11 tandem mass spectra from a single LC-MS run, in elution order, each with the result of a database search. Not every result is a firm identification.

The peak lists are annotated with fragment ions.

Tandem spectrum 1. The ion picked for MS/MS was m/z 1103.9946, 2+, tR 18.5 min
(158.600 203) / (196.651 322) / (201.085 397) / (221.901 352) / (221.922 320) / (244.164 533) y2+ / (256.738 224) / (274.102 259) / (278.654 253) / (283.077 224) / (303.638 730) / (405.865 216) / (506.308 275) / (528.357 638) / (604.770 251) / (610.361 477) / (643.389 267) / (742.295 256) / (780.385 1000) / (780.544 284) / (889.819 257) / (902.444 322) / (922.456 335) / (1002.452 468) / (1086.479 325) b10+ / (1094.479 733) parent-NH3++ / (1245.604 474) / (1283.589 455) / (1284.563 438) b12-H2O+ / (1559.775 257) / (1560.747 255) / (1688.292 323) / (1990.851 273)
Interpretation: WLNSGRGDEASEEGQNGSSPK isolated at M+2, toss-up, 60% or other, toss-up, 40%
Measured neutral mass: 2205.975 Da (M+2 peak)

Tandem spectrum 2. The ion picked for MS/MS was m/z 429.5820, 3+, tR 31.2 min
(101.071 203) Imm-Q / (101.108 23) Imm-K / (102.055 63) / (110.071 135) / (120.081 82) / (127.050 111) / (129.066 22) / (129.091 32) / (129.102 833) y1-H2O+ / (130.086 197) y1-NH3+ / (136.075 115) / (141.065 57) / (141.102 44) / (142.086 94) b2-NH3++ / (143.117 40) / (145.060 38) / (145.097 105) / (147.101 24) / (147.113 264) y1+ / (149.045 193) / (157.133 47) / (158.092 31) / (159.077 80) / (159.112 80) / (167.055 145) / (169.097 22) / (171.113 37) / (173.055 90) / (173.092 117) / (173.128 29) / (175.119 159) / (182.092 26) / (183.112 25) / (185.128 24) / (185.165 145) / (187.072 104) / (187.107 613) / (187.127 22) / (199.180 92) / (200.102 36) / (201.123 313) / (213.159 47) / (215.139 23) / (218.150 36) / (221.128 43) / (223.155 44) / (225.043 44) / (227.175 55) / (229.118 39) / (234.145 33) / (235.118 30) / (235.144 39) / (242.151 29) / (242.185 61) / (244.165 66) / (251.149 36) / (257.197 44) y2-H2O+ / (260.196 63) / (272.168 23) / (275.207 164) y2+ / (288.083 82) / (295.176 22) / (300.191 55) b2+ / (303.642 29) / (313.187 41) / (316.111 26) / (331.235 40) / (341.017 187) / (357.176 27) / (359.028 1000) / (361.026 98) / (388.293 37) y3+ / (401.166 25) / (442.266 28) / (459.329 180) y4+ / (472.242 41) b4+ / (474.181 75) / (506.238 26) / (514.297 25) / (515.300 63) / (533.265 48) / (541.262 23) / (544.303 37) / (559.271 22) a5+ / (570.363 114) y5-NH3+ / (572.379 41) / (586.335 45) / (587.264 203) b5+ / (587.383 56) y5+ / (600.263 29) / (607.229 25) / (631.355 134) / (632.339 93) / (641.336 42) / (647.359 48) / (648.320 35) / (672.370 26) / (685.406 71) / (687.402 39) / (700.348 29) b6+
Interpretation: LK(cm)GDDLQAIKK, likely, 70% or other, long shot, 30%
Measured neutral mass: 1285.724 Da

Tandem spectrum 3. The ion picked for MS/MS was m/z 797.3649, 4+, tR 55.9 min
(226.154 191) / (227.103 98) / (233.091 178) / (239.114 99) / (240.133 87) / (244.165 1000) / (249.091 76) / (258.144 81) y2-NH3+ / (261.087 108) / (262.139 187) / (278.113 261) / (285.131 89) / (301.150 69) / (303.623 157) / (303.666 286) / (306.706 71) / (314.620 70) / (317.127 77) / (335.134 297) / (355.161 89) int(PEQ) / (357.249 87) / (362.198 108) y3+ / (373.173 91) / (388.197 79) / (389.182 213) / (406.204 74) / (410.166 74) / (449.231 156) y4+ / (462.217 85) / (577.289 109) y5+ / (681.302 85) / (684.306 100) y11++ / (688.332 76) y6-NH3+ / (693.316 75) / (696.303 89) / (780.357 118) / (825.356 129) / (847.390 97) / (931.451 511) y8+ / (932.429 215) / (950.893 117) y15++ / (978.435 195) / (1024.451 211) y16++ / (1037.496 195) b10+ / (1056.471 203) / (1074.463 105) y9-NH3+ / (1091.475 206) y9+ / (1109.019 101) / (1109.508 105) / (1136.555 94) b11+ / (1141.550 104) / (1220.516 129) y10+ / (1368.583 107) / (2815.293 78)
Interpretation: IVGTHNTANEVFHC(cam)VHFEC(cam)PEQQSSQK isolated at M+3, very likely, 90%
Modified residues: carbamidomethylation on C14 and carbamidomethylation on C19; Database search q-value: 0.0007; Species: Homo sapiens; Measured neutral mass: 3185.430 Da (M+3 peak)

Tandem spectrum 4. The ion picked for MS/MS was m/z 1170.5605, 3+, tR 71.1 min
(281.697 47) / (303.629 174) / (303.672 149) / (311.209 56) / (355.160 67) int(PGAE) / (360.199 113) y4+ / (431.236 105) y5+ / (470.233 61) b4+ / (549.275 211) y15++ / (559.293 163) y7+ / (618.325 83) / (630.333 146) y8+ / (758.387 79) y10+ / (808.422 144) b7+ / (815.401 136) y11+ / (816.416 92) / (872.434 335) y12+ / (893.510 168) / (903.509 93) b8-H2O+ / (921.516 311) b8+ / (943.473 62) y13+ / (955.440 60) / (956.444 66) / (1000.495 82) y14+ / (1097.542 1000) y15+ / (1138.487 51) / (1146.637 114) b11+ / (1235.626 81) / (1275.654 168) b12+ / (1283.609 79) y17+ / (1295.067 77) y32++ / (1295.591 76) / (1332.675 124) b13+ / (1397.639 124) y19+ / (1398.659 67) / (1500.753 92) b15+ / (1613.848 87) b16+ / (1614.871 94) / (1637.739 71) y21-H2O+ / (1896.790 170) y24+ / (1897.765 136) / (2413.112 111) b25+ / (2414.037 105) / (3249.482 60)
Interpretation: ESPRPLQLPGAEGPAISD(-h2o)GEEGGGEPGAGGGAAGAAGAGR, toss-up, 55% or ESPRPLQLPGAEGPAISDGE(-h2o)EGGGEPGAGGGAAGAAGAGR, long shot, 10% or ESPRPLQLPGAEGPAISDGEE(-h2o)GGGEPGAGGGAAGAAGAGR, long shot, 10% or ESPRPLQLPGAEGPAIS(-h2o)DGEEGGGEPGAGGGAAGAAGAGR, long shot, 10%
These differ only in where the modification sits.
Species: Homo sapiens; Measured neutral mass: 3508.660 Da

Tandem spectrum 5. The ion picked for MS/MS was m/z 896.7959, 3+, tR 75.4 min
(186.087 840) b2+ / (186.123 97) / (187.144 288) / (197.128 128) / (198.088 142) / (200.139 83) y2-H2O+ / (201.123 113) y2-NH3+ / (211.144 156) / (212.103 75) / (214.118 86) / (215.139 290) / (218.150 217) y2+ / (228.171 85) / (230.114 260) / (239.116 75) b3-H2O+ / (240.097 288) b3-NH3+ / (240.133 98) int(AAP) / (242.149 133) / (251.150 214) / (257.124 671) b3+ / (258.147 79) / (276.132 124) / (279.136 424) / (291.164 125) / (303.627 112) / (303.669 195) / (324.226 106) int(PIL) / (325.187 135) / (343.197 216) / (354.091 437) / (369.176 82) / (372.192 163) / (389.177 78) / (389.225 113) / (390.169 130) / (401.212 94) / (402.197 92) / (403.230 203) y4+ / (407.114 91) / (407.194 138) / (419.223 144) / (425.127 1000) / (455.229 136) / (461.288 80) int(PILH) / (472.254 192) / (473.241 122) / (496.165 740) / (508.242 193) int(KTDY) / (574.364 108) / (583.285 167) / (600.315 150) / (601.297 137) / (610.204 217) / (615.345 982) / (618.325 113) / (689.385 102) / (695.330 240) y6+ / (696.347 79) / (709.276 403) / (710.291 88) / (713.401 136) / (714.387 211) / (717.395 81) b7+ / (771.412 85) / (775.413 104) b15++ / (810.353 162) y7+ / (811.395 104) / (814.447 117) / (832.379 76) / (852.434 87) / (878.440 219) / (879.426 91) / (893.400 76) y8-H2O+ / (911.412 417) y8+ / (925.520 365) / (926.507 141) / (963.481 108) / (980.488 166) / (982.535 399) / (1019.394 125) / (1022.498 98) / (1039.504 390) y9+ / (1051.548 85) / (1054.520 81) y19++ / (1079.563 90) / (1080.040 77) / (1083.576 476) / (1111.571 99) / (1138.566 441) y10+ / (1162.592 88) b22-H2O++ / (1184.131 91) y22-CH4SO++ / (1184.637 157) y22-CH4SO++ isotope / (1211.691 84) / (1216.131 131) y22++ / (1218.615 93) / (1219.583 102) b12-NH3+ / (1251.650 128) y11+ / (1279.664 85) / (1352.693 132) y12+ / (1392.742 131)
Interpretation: NAAPILHLSGM(ox)DVTIVKTDYEGQAK isolated at M+1, near certain, 99%
Modified residues: oxidation on M11; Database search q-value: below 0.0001; Species: Homo sapiens; Measured neutral mass: 2687.366 Da (M+1 peak)

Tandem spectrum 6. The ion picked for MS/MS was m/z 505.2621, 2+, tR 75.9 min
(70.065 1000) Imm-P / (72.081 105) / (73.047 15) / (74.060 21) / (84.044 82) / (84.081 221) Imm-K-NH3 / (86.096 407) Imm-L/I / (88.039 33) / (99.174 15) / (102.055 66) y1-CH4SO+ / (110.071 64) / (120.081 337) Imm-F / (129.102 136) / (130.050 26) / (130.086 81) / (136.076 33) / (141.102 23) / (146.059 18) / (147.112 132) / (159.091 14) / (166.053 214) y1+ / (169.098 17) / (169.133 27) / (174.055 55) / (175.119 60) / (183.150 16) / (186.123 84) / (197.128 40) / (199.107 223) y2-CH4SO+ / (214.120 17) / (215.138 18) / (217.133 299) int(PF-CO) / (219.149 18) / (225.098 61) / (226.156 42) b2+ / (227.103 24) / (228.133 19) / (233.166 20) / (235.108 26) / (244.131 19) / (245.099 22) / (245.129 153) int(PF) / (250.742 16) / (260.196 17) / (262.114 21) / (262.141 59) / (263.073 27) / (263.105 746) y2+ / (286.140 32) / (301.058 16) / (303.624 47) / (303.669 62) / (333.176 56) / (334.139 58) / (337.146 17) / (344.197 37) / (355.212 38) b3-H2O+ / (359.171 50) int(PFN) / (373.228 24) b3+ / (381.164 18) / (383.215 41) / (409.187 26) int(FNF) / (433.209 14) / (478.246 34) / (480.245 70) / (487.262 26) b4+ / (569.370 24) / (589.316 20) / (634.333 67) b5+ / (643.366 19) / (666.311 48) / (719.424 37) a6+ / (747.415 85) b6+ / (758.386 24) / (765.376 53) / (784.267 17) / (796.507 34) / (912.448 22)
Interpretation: KPFNFLPM(ox), near certain, 99%
Modified residues: oxidation on M8; Precursor error: -0.6 ppm; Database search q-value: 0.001; Species: Homo sapiens; Measured neutral mass: 1008.510 Da; Cleavage: one end was not made by the enzyme

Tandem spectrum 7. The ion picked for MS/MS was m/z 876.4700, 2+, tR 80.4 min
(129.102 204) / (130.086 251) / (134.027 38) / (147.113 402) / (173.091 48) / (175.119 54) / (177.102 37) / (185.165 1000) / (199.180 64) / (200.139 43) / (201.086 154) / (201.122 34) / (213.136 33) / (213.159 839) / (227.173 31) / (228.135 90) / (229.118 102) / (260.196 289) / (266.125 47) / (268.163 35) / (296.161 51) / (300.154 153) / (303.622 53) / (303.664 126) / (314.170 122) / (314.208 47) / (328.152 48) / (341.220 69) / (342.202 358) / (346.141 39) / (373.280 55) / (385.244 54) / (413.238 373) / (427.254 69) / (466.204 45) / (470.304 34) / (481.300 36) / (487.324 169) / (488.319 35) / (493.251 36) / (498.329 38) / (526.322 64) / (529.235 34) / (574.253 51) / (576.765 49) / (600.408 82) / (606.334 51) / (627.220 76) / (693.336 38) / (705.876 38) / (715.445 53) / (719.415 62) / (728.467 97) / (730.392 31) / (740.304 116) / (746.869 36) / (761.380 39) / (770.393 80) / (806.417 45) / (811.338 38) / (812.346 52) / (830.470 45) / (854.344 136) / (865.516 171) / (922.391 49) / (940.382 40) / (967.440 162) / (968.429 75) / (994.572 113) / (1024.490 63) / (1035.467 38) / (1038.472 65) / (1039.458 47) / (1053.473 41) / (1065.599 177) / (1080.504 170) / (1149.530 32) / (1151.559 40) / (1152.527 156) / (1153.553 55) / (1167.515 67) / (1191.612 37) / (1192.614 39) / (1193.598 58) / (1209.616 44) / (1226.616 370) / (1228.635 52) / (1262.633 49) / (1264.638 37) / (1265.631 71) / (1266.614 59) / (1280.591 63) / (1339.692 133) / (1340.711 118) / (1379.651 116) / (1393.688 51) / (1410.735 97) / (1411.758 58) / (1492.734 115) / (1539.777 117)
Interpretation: no confident match
Measured neutral mass: 1750.925 Da

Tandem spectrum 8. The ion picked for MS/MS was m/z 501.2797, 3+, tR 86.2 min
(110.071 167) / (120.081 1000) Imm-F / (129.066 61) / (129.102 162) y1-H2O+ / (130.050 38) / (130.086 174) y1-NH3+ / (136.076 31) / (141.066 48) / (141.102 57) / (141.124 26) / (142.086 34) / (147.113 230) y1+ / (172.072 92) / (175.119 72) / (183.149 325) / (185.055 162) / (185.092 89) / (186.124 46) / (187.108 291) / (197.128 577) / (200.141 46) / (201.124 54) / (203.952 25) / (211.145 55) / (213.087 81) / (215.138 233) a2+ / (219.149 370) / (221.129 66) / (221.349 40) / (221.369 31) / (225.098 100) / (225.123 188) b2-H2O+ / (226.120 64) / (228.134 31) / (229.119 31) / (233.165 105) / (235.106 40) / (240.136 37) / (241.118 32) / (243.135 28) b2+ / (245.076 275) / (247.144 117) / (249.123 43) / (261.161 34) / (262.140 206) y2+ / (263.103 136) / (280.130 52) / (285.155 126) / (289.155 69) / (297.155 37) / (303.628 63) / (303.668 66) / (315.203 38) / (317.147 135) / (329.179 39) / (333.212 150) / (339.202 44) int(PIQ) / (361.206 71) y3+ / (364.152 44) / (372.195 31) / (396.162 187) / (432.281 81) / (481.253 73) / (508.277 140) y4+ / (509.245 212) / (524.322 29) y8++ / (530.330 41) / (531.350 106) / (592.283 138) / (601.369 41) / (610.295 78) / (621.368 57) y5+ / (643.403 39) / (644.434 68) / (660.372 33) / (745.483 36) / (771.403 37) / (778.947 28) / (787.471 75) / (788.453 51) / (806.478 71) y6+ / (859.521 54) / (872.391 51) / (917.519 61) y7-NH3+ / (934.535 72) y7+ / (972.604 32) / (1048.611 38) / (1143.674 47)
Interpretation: ELDPIQK(cam)LFVDK, very likely, 90%
Modified residues: carbamidomethylation on K7; Precursor error: -1.0 ppm; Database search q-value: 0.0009; Species: Homo sapiens; Measured neutral mass: 1500.817 Da

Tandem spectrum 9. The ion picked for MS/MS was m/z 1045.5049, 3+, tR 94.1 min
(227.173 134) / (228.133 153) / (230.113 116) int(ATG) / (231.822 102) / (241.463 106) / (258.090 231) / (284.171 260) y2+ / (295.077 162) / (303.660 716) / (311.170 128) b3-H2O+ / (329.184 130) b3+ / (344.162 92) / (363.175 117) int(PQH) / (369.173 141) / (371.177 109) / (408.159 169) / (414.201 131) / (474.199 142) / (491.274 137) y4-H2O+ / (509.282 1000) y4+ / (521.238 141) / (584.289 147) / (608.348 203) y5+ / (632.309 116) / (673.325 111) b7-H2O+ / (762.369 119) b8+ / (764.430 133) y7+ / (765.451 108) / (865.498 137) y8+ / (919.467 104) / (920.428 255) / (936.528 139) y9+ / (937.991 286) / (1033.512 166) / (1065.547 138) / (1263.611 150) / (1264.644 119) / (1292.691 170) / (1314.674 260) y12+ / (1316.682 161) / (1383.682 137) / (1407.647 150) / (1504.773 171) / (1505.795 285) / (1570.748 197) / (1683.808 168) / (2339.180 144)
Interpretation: SLQTGGFAWEGEVENNVYSQATGVVPQHK isolated at M+2, likely, 80% or other, long shot, 20%
Measured neutral mass: 3133.493 Da (M+2 peak)

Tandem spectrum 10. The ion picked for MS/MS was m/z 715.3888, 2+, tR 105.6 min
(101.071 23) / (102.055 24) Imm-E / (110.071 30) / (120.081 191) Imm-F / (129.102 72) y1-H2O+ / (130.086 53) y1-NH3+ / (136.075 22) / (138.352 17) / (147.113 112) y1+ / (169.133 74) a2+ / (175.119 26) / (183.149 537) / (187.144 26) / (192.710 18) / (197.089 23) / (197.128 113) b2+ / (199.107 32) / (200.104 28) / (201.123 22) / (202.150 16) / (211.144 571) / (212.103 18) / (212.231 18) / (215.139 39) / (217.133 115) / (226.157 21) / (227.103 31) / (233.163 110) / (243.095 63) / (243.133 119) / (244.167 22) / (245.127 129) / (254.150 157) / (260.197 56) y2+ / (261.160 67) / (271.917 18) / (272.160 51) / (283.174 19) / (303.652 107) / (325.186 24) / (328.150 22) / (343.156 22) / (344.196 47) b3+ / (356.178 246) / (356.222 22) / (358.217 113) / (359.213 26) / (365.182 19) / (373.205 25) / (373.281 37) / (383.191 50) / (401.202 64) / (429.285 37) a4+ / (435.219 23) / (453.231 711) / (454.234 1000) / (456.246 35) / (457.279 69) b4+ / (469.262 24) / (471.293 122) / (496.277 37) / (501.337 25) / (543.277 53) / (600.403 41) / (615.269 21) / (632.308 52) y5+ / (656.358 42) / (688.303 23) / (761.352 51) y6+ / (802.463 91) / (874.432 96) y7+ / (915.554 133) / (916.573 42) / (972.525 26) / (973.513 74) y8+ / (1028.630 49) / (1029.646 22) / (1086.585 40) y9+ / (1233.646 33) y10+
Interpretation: VPFLVLEC(cam)PN(deam)LK, very likely, 90%
Modified residues: carbamidomethylation on C8 and deamidation on N10; Precursor error: -3.9 ppm; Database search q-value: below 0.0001; Species: Homo sapiens; Measured neutral mass: 1428.763 Da

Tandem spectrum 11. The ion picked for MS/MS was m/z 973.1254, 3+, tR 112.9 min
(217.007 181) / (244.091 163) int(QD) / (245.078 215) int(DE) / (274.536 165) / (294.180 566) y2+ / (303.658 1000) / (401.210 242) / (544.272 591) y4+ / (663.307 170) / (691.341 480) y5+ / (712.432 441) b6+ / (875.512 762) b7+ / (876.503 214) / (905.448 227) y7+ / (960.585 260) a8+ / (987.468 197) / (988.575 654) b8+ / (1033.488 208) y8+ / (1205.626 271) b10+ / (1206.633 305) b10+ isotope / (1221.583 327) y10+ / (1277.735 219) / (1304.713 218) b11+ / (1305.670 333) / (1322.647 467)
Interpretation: VRLETIYIC(cam)GVDEM(ox)STQDVFSYFK isolated at M+1, very likely, 85% or other, long shot, 15%
Modified residues: carbamidomethylation on C9 and oxidation on M14; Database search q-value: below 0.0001; Species: Homo sapiens; Measured neutral mass: 2916.354 Da (M+1 peak)

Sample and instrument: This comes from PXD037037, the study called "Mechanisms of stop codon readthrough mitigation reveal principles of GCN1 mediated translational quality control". Species listed for the study: Caenorhabditis elegans and Homo sapiens. enzyme=trypsin. Acquisition: HCD on Q Exactive HF.